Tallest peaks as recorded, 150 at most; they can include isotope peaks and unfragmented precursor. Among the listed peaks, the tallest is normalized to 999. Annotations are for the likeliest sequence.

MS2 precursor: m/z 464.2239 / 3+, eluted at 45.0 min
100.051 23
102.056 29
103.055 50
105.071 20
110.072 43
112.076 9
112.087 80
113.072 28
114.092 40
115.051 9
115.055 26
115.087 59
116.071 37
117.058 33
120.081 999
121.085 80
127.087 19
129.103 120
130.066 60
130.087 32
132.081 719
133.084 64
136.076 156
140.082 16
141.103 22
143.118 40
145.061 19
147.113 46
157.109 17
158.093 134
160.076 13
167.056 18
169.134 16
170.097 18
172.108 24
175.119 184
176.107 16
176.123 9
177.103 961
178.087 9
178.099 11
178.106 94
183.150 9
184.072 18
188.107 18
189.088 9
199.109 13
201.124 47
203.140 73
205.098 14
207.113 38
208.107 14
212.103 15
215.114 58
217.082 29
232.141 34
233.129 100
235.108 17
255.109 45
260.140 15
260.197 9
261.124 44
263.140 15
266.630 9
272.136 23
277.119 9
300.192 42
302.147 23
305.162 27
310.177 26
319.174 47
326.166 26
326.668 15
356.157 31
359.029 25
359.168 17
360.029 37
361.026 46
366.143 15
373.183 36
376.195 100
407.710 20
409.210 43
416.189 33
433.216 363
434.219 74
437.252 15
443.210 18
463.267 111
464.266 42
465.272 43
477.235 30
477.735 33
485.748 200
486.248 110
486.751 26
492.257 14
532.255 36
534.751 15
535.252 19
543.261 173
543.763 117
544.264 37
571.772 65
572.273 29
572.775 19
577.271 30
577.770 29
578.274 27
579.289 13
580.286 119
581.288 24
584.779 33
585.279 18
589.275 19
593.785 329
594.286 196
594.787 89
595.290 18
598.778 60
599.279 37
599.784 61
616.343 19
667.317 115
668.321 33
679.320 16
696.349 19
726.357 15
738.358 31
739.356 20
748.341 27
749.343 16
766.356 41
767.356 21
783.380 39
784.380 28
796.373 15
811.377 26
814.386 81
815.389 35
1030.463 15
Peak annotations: 175.119 y1 +R; 232.141 y2 +G; 319.174 y3 +S; 376.195 y4 +G; 433.216 y5 +G; 580.286 y6 +F; 667.317 y7 +S; 814.386 y8 +F; 485.748 y9^2 +R; 543.261 y10^2 +D; 593.785 y11^2 +T; 205.098 b1 +(cam)-F; 577.271 b4 +TDR; 811.377 b6 +FS; 157.109 y1-18; 158.093 y1-17; 215.114 y2-17; 302.147 y3-17; 359.168 y4-17; 416.189 y5-17; 208.107 y5-18^2; 796.373 y8-18; 477.235 y9-17^2; 534.751 y10-17^2; 584.779 y11-18^2; 177.103 a1; 783.380 a6; 115.051 internal GG; 145.061 internal GS; 189.088 internal TD-28; 207.113 internal FS-28; 217.082 internal TD; 235.108 internal FS; 272.136 internal DR; 373.183 internal TDR; 112.087 immonium R-17; 120.081 immonium F; 121.085 immonium F iso1; 176.123 y1 iso1; 178.106 a1 iso1; 434.219 y5 iso1; 477.735 y9-17^2 iso1; 486.248 y9^2 iso1; 486.751 y9^2 iso2; 535.252 y10-17^2 iso1; 543.763 y10^2 iso1; 544.264 y10^2 iso2; 581.288 y6 iso1; 585.279 y11-18^2 iso1; 594.286 y11^2 iso1; 594.787 y11^2 iso2; 595.290 y11^2 iso3; 668.321 y7 iso1; 784.380 a6 iso1; 815.389 y8 iso1
Top hit: (cam)-FTDRFSFGGSGR
How sure: 0.90
Mods: carbamidomethylation on the N-terminus
Formula: C61H87N19O19
Calculated monoisotopic mass: 1389.6426 Da
Mass error: +5.2 ppm
Cleavages seen: 11 of 11
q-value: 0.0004

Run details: Sample from Equus caballus. The protein sample was treated with trypsin for digestion. The data come from Q Exactive.